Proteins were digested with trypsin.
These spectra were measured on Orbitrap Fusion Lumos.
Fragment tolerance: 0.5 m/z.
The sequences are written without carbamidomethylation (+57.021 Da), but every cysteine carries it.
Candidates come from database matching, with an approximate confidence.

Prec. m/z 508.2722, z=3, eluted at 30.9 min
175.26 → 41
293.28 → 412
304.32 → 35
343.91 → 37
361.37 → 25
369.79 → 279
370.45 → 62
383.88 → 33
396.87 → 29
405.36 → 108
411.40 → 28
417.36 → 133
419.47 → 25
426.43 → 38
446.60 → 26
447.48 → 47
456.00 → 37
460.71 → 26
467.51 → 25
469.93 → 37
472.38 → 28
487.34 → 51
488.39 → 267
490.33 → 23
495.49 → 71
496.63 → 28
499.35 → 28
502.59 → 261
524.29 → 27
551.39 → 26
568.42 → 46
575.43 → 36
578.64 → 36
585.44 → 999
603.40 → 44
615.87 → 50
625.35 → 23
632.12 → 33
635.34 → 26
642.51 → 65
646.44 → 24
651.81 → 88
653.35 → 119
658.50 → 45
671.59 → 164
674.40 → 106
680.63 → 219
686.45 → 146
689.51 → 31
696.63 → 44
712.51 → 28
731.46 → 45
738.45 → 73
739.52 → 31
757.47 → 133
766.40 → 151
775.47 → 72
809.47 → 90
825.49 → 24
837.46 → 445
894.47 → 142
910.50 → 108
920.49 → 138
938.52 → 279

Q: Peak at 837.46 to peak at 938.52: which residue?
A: The step is 101.06; threonine (T) has residue mass 101.05 and matches it.

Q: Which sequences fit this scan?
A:
#1 YGFREIATPALER (confident)

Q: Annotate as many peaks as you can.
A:
585.44,y5+
837.46,b7+
293.28,y5++
938.52,b8+
488.39,y4+
502.59,p-H2O+++
680.63,y12++
671.59,y12-H2O++
766.40,b6+
686.45,y6+
920.49,b8-H2O+
757.47,y7+
417.36,y3+
653.35,b5+
651.81,y11++
175.26,y1+
469.93,b8++
343.91,y6++
304.32,y2+
383.88,b6++
524.29,b4+
635.34,b5-H2O+

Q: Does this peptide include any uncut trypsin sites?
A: 1 (after R4).

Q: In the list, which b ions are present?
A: b4, b5, b6, b7 and b8.